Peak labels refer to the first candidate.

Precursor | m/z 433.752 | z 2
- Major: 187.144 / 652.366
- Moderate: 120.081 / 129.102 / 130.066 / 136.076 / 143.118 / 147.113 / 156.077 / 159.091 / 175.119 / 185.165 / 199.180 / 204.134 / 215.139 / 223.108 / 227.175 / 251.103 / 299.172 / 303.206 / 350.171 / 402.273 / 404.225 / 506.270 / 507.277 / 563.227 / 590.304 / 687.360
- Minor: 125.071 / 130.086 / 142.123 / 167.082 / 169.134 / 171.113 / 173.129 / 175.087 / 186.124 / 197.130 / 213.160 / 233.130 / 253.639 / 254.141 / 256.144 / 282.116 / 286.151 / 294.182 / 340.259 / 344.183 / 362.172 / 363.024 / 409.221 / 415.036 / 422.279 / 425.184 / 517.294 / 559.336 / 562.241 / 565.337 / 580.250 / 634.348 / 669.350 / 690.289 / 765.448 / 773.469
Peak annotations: 147.113 (y1) | 204.134 (y2) | 303.206 (y3) | 402.273 (y4) | 565.337 (y5) | 652.366 (y6) | 765.448 (y7) | 215.139 (b2) | 129.102 (y1-18) | 130.086 (y1-17) | 186.124 (y2-18) | 634.348 (y6-18) | 197.130 (b2-18) | 187.144 (a2) | 223.108 (internal-SY-28) | 251.103 (internal-SY) | 350.171 (internal-SYV) | 136.076 (Y immonium)
Interpretation: TISYVVGK, 0.99
Modified residues: none | Chemical formula: C40H67N9O12 | Calculated mass: 865.4909 Da | Bond coverage: 7 of 7 | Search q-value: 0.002 | Neutral mass: 865.489 Da

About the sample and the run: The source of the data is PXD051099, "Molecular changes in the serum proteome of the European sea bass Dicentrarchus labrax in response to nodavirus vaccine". This sample is of Dicentrarchus labrax origin. Serum proteins run briefly into SDS-PAGE, excised as a single band, trypsin digested; peptides separated by reverse-phase nanoLC (Vanquish Neo) and analysed label-free on an Orbitrap Exploris 480. Sample conditions: material: blood serum. Protein digestion was performed with trypsin. Measured on Orbitrap Exploris 480.